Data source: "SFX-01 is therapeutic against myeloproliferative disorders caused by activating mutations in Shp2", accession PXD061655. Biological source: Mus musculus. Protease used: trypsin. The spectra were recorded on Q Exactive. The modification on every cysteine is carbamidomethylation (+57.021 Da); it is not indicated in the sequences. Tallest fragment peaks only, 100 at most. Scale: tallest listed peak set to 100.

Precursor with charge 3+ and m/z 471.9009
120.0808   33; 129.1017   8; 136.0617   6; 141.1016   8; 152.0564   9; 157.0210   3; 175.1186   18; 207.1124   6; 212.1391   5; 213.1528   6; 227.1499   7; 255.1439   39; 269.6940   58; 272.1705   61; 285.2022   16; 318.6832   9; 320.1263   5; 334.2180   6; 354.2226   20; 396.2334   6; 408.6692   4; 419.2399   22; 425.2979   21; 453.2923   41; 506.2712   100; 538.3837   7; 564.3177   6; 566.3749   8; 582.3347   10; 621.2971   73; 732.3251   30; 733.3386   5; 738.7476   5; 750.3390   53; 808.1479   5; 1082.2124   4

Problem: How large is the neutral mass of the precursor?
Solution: From (m/z − 1.00728) × 3 we get 1412.681 Da.

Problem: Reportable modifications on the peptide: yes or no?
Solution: Yes, it has phosphorylation on S3.

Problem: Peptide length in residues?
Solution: 11 residues long.

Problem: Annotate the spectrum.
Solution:
120.0808  immonium F
175.1186  y1
227.1499  b4-H3PO4 2+
255.1439  y2-NH3
272.1705  y2
285.2022  b2
354.2226  b3-H3PO4
419.2399  y3
453.2923  b4-H3PO4
506.2712  y4
566.3749  b5-H3PO4
621.2971  y5
732.3251  y6-H2O
750.3390  y6

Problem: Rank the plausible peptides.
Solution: RKS[+79.9663]VLEDSFPR
Estimated confidence: 99%

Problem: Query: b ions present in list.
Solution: b2.

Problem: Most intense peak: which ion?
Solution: m/z 506.2712, ion y4, the last 4 residues (SFPR), charge 1+.

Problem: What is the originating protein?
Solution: Interferon alpha/beta receptor 2 (Ifnar2, O35664), residues 401 to 411.

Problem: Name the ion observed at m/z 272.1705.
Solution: Assignment for m/z 272.1705: y2, i.e. the last 2 residues (PR), charge 1+.